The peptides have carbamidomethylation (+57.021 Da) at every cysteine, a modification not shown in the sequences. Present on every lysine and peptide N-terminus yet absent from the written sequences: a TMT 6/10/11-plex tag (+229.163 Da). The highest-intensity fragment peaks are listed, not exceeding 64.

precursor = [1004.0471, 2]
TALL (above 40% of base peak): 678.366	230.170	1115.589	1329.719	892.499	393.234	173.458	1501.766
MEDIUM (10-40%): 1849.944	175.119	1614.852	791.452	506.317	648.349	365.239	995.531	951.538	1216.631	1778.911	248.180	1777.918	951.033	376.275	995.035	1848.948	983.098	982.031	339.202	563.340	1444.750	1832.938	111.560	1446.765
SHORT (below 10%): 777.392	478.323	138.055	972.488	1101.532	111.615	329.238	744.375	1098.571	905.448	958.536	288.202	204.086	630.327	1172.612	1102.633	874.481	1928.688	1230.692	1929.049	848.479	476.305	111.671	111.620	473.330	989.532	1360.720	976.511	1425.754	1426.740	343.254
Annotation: 175.119 -> y1, 230.170 -> cleaved tag, 288.202 -> y2, 339.202 -> internal-PLQ, 365.239 -> a1, 393.234 -> b1, 478.323 -> a2, 506.317 -> b2, 563.340 -> b3, 648.349 -> y5, 678.366 -> b4, 777.392 -> y6, 791.452 -> b5, 874.481 -> b6-H2O, 892.499 -> b6, 905.448 -> y7, 995.035 -> prec-H2O++, 995.531 -> prec-NH3++, 1102.633 -> b8, 1115.589 -> y9, 1216.631 -> y10, 1230.692 -> b9, 1329.719 -> y11, 1426.740 -> y12-H2O, 1444.750 -> y12, 1446.765 -> b11, 1501.766 -> y13, 1614.852 -> y14
Sequences that fit:
1. YLGDLTPLQESCLIR, firm
Modifications: only the fixed ones; Theoretical neutral mass: 2006.0710 Da; Matched intensity: 66%; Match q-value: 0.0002; Source protein: SEC14-like protein 1 (SEC14L1, Q92503); Location: 247-261; Taxon: Homo sapiens; Measured neutral mass: 2006.080 Da; Order taken from the database: P7-L8, C12-L13

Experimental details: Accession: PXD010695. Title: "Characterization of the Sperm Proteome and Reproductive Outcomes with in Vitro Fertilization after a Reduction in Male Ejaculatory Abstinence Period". Species sampled: Homo sapiens. The peptides come from proteins digested with trypsin. Which instrument and fragmentation? Orbitrap Fusion and HCD.